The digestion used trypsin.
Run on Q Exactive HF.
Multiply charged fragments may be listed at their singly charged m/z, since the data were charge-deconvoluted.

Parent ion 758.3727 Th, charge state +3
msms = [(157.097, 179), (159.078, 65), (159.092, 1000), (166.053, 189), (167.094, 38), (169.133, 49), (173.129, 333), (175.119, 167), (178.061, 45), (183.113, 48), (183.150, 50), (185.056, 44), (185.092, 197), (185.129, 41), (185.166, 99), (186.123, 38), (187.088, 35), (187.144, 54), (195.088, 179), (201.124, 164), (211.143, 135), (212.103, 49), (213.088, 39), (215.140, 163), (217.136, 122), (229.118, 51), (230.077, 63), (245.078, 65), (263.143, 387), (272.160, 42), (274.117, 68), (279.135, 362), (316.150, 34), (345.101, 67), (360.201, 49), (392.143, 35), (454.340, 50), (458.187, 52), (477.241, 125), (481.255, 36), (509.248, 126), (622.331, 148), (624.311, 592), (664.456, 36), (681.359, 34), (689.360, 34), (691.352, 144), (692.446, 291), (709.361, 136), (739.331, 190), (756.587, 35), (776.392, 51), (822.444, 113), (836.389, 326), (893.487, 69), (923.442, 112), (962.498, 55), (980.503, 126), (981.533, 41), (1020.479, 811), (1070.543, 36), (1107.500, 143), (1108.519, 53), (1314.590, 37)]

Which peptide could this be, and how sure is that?
1. GHSGAVLSLASWSPSPN[Deamidated]FSTGGR	99%

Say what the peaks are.
| m/z | ion |
|---|---|
| 175.119 | y1 |
| 477.241 | y5 |
| 624.311 | y6 |
| 739.331 | y7 |
| 836.389 | y8 |
| 1020.479 | y10 |
| 1107.500 | y11 |
| 195.088 | b2 |
| 509.248 | b6 |
| 622.331 | b7 |
| 709.361 | b8 |
| 822.444 | b9 |
| 893.487 | b10 |
| 980.503 | b11 |
| 691.352 | b8-H2O |
| 962.498 | b11-H2O |
| 167.094 | a2 |
| 481.255 | a6 |
| 157.097 | SP-CO internal |
| 159.078 | AS internal |
| 173.129 | LS-CO internal |
| 183.113 | LS-H2O internal |
| 185.092 | SP internal |
| 185.129 | LA internal |
| 201.124 | LS internal |
| 213.088 | PN[Deamidated] internal |
| 272.160 | SLA internal |
| 274.117 | SW internal |
| 159.092 | W immonium |